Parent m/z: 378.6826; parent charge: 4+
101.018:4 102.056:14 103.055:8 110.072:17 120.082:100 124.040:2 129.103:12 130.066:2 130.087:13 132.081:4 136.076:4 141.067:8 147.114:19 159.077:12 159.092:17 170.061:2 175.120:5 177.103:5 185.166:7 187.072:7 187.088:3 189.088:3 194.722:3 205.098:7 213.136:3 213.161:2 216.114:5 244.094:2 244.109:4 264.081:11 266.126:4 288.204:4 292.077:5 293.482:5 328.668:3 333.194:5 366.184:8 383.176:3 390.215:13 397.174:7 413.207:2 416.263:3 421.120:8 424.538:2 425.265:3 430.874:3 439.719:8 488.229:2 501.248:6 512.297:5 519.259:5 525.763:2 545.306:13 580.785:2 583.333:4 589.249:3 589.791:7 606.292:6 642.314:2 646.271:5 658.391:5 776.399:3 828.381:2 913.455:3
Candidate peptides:
#1 FGQ[Deamidated]GAHHGLSEGWK, probability 0.99
Molecular formula: C68H94N20O20
Calculated mass: 1510.6953 Da
Error: +3.9 ppm
Matched intensity: 64%
Bonds covered: 11 of 13
Species: Homo sapiens
Neutral mass: 1510.701 Da
Order taken from the database: F1-G2, G4-A5
Marked peaks:
immonium E 102.06
immonium H 110.07
immonium F 120.08
y1-H2O 129.10
y1-NH3 130.09
y1 147.11
GQ[Deamidated]-CO internal 159.08
immonium W 159.09
a2 177.10
GQ[Deamidated] internal 187.07
b2-H2O 187.09
b2 205.10
GW-CO internal 216.11
GQ[Deamidated]G internal 244.09
GW internal 244.11
GAH internal 266.13
y2 333.19
y3 390.22
b8^2+ 397.17
b10-H2O^2+ 488.23
y4-H2O 501.25
y4 519.26
y9^2+ 525.76
y11-H2O^2+ 580.79
y11^2+ 589.79
y5 606.29
y7 776.40
y8 913.46

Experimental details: Organism of origin: Homo sapiens. Experimental condition: material: saliva; clinical group: healthy; fraction: 2. Digestion: trypsin. The experiment used HCD for fragmentation.